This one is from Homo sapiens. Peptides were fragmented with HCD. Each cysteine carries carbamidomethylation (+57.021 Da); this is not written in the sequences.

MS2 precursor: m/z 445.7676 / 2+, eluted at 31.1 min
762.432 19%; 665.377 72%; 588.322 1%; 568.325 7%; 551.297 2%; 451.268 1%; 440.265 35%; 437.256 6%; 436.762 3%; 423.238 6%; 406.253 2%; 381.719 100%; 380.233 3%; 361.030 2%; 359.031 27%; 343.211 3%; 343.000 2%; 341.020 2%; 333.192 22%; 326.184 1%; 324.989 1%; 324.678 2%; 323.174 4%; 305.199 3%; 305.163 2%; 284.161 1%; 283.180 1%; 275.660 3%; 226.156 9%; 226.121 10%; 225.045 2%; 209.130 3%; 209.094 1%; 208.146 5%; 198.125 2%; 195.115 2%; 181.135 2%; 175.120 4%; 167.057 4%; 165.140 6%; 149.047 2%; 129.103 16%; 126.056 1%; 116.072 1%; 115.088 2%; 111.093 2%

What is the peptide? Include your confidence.
KPPQPPAR, probability 99%

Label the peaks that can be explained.
y1 +R	175.120
y3 +PA	343.211
y4 +P	440.265
y5 +Q	568.325
y6 +P	665.377
y6^2	333.192
y7 +P	762.432
y7^2	381.719
b2 +KP	226.156
b4 +PQ	451.268
y3-17	326.184
y4-17	423.238
y5-17	551.297
y6-17^2	324.678
b2-18	208.146
b2-17	209.130
b3-18	305.199
precursor-18^2	436.762
precursor-17^2	437.256
internal PP	195.115
internal PQ-28	198.125
internal PQ	226.121
internal PPQ	323.174
internal PPQPPA	588.322

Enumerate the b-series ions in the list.
b2 and b4.

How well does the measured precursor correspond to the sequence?
The error is +8.1 ppm relative to the theoretical m/z of 445.7640.